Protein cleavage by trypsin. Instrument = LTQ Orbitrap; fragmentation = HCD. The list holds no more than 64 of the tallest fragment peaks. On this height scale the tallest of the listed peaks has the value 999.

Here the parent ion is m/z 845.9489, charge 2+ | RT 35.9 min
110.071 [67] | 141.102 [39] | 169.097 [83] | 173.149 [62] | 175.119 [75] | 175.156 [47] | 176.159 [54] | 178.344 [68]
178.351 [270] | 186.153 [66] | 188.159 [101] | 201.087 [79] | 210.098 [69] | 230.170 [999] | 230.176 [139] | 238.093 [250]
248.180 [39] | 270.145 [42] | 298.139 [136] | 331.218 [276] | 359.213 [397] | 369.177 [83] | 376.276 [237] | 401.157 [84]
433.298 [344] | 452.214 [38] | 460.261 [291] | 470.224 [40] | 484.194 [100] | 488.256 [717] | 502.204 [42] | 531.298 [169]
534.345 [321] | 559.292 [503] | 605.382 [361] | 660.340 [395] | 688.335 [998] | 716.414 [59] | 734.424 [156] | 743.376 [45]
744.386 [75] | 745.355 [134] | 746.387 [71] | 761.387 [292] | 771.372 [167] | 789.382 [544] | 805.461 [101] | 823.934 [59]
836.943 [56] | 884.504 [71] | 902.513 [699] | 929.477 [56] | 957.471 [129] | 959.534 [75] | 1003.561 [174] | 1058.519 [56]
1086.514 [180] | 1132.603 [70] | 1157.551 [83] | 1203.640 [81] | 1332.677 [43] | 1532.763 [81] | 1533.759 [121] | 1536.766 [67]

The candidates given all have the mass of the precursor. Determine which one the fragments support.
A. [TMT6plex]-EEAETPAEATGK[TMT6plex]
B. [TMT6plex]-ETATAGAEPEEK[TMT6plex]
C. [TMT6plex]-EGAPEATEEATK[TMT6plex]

A, namely [TMT6plex]-EEAETPAEATGK[TMT6plex]. Counting the matched b and y ions gives 19 for A, 5 for B and 3 for C.

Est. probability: 99%
Fragment matches: {"141.102": "int. PA-CO", "169.097": "int. PA", "201.087": "int. EA", "230.170": "cleaved tag", "270.145": "int. TPA", "298.139": "int. PAE", "331.218": "a1", "359.213": "b1", "369.177": "int. PAEA", "376.276": "y1", "433.298": "y2", "460.261": "a2", "470.224": "int. PAEAT", "488.256": "b2", "531.298": "a3", "534.345": "y3", "559.292": "b3", "605.382": "y4", "660.340": "a4", "688.335": "b4", "716.414": "y5-H2O", "734.424": "y5", "761.387": "a5", "771.372": "b5-H2O", "789.382": "b5", "805.461": "y6", "836.943": "precursor-H2O^2", "884.504": "y7-H2O", "902.513": "y7", "929.477": "a7", "957.471": "b7", "1003.561": "y8", "1058.519": "a8", "1086.514": "b8", "1132.603": "y9", "1157.551": "b9", "1203.640": "y10", "1332.677": "y11"}